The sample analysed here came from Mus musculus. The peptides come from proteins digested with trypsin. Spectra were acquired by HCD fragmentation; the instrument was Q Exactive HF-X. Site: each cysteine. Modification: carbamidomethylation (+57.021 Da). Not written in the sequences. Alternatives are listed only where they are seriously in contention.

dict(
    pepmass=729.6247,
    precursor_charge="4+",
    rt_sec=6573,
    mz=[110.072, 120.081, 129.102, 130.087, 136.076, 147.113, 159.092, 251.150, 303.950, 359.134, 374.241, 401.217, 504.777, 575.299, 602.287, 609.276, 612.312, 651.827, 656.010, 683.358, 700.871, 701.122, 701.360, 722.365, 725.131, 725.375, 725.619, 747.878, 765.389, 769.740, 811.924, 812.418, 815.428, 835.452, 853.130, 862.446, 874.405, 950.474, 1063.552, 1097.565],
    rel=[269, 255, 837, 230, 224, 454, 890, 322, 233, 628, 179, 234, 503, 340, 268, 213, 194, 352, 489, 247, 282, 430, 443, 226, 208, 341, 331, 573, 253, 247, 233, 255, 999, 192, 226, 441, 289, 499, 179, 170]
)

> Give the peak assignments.
110.072 -> immonium H; 129.102 -> y1-H2O; 130.087 -> y1-NH3; 136.076 -> immonium Y; 147.113 -> y1; 159.092 -> immonium W; 251.150 -> LH internal; 359.134 -> b3; 374.241 -> y3; 504.777 -> y8²⁺; 575.299 -> y14³⁺; 609.276 -> b5; 656.010 -> y16³⁺; 683.358 -> y11²⁺; 700.871 -> y23⁴⁺; 701.122 -> y23⁴⁺+i; 722.365 -> b6; 725.131 -> prec-H2O⁴⁺; 725.375 -> prec-NH3⁴⁺; 747.878 -> y12²⁺; 769.740 -> y19³⁺; 811.924 -> y13²⁺; 812.418 -> y13²⁺+i; 815.428 -> y20³⁺; 835.452 -> b7; 853.130 -> y21³⁺; 862.446 -> y14²⁺; 950.474 -> b8; 1063.552 -> b9; 1097.565 -> y18²⁺

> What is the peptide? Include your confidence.
DGWLHLLDIETKEELDSYRLDNIK, 99%